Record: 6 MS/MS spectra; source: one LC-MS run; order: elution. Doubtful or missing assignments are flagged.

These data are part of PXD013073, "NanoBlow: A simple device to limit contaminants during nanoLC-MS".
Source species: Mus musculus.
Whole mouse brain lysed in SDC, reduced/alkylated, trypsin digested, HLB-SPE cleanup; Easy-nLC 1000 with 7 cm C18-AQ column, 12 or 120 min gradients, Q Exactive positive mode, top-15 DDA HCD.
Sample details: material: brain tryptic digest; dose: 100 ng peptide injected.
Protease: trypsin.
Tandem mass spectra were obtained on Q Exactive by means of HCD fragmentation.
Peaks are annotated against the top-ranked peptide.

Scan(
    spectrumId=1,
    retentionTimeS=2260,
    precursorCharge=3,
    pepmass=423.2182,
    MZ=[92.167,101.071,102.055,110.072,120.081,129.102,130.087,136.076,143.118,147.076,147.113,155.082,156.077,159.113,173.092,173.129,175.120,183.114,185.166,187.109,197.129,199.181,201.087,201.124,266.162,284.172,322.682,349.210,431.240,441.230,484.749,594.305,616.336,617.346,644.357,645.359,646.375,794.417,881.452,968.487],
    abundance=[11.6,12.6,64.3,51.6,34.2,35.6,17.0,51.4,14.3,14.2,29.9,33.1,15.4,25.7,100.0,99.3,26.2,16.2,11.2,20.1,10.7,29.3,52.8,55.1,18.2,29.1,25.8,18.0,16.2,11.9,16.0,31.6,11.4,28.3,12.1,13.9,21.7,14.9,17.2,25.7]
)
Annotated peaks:
147.11: y1 +K
284.17: y2 +H
431.24: y3 +F
594.31: y4 +Y
794.42: y6 +SI
881.45: y7 +S
441.23: y7^2+
968.49: y8 +S
484.75: y8^2+
201.09: b2 +AE
129.10: y1-H2O
130.09: y1-NH3
266.16: y2-H2O
173.09: a2
159.11: internal VS-CO
173.13: internal SI-CO
183.11: internal SI-H2O
187.11: internal VS
201.12: internal SI
102.06: imm(E)
110.07: imm(H)
120.08: imm(F)
136.08: imm(Y)
Top hit: AEVSSSIYFHK
Assignment confidence: 0.99
Intensity explained: 73%
From protein: G-protein coupled receptor 37-like 1 (Gpr37l1, Q99JG2)
Neutral mass: 1266.633 Da

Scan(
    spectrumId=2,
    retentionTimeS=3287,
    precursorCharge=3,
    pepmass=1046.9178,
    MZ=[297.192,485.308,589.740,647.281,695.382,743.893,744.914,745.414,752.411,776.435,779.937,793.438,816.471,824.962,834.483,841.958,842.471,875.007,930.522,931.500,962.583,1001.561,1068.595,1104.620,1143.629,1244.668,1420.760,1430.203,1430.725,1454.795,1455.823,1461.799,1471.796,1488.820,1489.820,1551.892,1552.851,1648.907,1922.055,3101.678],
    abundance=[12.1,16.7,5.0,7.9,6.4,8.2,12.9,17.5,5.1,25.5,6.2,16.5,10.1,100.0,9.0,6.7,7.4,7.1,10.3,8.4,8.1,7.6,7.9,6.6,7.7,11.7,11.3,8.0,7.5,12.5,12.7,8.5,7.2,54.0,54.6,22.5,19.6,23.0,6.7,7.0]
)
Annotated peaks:
485.31: y4
816.47: y7 +PPH
930.52: y9 +GG
1001.56: y10 +A
1143.63: y12 +AA
1244.67: y13 +T
1454.80: y15 +PI
776.44: y16^2+ +P
1648.91: y17 +P
824.96: y17^2+
1420.76: y28^2+
297.19: b3 +PAK
834.48: b8
962.58: b9 +K
695.38: b13^2+
1488.82: b14 +V
744.91: b14^2+
793.44: b15^2+ +P
841.96: b16^2+ +P
1068.60: b21^2+
1471.80: b14-NH3
745.41: b14^2+ isotope
1489.82: b14 isotope
Top hit: PAKPQLAQKPSQDVPPPITAAAGGPPHPQLK at M+2
Assignment confidence: 0.90
Intensity explained: 74%
Neutral mass: 3137.732 Da (M+2 peak)

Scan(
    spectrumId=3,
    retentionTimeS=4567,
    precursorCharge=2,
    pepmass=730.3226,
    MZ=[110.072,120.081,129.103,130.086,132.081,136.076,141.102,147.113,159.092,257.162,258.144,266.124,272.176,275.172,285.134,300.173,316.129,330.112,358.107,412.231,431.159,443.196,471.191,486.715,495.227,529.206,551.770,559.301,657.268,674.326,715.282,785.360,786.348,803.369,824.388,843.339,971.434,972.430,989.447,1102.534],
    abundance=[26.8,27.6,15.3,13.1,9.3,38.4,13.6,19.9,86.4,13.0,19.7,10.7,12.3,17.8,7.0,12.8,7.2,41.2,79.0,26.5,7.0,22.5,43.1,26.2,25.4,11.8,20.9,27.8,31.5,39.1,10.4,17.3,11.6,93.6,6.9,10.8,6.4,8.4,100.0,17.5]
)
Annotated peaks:
147.11: y1 +K
275.17: y2 +Q
412.23: y3 +H
559.30: y4 +F
674.33: y5 +D
803.37: y6 +E
989.45: y7 +W
495.23: y7^2+
1102.53: y8 +L
551.77: y8^2+
358.11: b3 +C[Pyro-carbamidomethyl]DV
471.19: b4 +L
657.27: b5 +W
129.10: y1-H2O
130.09: y1-NH3
257.16: y2-H2O
258.14: y2-NH3
785.36: y6-H2O
786.35: y6-NH3
971.43: y7-H2O
972.43: y7-NH3
486.72: y7-NH3^2+
330.11: a3
443.20: a4
266.12: internal HQ
272.18: internal LW-CO
285.13: internal FH
300.17: internal LW
316.13: internal WE
431.16: internal WED
529.21: internal EDFH
110.07: imm(H)
120.08: imm(F)
159.09: imm(W)
Top hit: C[Pyro-carbamidomethyl]DVLWEDFHQK
Assignment confidence: 0.70
Neutral mass: 1458.631 Da

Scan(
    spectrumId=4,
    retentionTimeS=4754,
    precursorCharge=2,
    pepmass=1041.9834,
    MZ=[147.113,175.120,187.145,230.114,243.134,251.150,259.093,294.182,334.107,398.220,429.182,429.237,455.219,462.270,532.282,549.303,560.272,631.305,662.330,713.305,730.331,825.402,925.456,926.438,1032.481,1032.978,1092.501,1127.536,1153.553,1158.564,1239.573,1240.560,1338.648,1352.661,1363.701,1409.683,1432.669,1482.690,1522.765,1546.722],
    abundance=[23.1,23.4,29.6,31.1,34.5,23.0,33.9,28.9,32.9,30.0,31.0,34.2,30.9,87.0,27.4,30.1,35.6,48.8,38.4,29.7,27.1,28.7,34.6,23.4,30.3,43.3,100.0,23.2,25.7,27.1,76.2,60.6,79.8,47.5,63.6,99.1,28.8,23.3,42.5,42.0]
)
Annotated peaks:
147.11: y1 +K
294.18: y2 +F
462.27: y4 +PA
549.30: y5 +S
1092.50: y10
1239.57: y11 +F
1352.66: y12 +L
230.11: b2 +QT
730.33: b6
532.28: y5-NH3
455.22: b4-NH3
713.31: b6-NH3
825.40: b7-H2O
1032.48: parent-H2O^2+
1032.98: parent-NH3^2+
Top hit: QTLEEELFGNNEESPAFK at M+1
Assignment confidence: 0.85
Intensity explained: 40%
From protein: Rap1 GTPase-activating protein 2 (Rap1gap2, Q5SVL6)
Neutral mass: 2081.952 Da (M+1 peak)

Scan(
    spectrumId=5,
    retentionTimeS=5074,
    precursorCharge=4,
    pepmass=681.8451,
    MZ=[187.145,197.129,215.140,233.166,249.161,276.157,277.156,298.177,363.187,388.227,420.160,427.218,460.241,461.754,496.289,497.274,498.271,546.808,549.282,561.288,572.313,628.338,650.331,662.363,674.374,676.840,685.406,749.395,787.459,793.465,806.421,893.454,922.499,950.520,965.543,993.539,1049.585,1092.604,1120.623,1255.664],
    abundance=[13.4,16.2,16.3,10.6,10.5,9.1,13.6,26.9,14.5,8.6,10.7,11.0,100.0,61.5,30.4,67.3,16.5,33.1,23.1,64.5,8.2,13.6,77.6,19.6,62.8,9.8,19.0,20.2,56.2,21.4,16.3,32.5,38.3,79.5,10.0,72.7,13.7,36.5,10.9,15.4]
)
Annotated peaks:
549.28: y4
650.33: y5 +T
749.40: y6 +V
806.42: y7 +G
893.45: y8 +S
215.14: b2 +LT
197.13: b2-H2O
298.18: b3-H2O
187.15: a2
Top hit: LTTPTYGDLNHLVSATM[Oxidation]SGVTTC[Carbamidomethyl]LR
Assignment confidence: 0.90
Intensity explained: 20%
Neutral mass: 2723.351 Da

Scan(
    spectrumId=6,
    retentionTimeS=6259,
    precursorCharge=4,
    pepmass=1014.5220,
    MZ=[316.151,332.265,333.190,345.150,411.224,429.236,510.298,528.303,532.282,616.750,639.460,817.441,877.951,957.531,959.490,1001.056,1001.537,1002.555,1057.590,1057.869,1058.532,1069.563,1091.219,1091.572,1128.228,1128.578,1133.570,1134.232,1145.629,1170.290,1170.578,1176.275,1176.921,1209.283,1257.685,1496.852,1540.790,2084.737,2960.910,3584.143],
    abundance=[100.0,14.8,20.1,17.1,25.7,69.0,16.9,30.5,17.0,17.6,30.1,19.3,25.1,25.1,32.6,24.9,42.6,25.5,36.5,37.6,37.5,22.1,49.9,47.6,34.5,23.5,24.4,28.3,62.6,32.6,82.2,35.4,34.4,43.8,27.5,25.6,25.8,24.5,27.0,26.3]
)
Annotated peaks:
333.19: y3 +ASR
1145.63: y10
957.53: y18^2+
1001.06: y19^2+ +S
1057.59: y20^2+ +I
1057.87: y29^3+
1133.57: y31^3+ +QV
1176.28: y32^3+ +Q
1209.28: y33^3+ +V
316.15: b3 +SVE
429.24: b4 +L
528.30: b5 +V
411.22: b4-H2O
510.30: b5-H2O
Top hit: SVELVQQVDEDDAIYHVISPALSGNTKPQDFVILASR at M+1
Assignment confidence: 0.25
Alternative assignments: SVELVQ[Deamidated]QVDEDDAIYHVISPALSGNTKPQDFVILASR, probability 0.20; SVELVQQ[Deamidated]VDEDDAIYHVISPALSGNTKPQDFVILASR, probability 0.15; SVELVQQVDEDDAIYHVISPALSGN[Deamidated]TKPQDFVILASR, probability 0.15
Neutral mass: 4054.059 Da (M+1 peak)